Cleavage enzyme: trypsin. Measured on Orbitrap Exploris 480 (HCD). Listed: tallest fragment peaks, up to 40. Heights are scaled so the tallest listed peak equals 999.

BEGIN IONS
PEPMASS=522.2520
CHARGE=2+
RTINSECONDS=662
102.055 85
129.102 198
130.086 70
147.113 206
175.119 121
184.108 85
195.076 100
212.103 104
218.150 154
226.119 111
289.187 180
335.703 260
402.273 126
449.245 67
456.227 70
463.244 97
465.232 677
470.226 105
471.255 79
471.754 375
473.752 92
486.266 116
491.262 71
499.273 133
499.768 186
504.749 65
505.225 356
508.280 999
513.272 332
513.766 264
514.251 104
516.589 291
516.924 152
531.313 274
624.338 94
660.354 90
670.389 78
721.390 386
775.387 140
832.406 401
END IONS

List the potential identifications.
1. NPGDEELAAK, 0.99

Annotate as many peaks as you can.
102.055 (E immonium) | 129.102 (y1-H2O) | 130.086 (y1-NH3) | 147.113 (y1) | 184.108 (a2) | 195.076 (b2-NH3) | 212.103 (b2) | 218.150 (y2) | 289.187 (y3) | 402.273 (y4) | 456.227 (y9-H2O^2) | 465.232 (y9^2) | 531.313 (y5) | 660.354 (y6) | 775.387 (y7) | 832.406 (y8)

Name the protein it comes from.
Tetratricopeptide TPR_2 repeat protein (Amuc_0544, B2UP12), residues 550 to 559.

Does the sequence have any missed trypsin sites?
No missed sites.

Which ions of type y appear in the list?
y1, y2, y3, y4, y5, y6, y7, y8 and y9.

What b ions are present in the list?
b2.